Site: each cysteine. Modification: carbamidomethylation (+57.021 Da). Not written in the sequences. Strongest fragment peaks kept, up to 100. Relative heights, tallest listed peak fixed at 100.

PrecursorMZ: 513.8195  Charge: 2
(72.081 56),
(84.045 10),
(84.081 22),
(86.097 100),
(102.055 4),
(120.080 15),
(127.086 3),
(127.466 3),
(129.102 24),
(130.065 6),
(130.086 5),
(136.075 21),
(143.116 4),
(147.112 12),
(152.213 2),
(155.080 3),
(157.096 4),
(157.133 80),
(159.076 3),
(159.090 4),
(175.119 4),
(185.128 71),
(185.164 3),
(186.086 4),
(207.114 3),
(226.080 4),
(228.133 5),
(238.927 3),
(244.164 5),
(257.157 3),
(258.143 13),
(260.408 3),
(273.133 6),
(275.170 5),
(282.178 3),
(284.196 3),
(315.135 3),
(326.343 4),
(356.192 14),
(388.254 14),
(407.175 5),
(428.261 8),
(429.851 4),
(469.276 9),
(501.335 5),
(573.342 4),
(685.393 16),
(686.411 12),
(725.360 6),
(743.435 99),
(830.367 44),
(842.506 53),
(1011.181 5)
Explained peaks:
V immonium 72.081
Q-NH3 immonium 84.045
K-NH3 immonium 84.081
L/I immonium 86.097
y1-H2O 129.102
y1-NH3 130.086
y1 147.112
int. VG 157.096
a2 157.133
b2 185.128
int. GQ 186.086
y2-H2O 257.157
y2-NH3 258.143
y2 275.170
b3 284.196
int. GGQL 356.192
y3 388.254
y4 501.335
y6 686.411
y7 743.435
y8 842.506
Candidate: ALVGGQLLQK [secure]
Monoisotopic mass: 1025.6233 Da
Matched intensity: 74%
Cleavages seen: 7 of 9
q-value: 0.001
Protein match: BZIP domain-containing protein (GSPATT00031118001, A0BQS2)
Species: Paramecium tetraurelia
Precursor neutral mass: 1025.624 Da

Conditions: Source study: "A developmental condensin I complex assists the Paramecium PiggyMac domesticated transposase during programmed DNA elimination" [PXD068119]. Sampled organism(s): Paramecium tetraurelia. Proteolytic enzyme: trypsin. Acquisition was done on timsTOF Pro 2.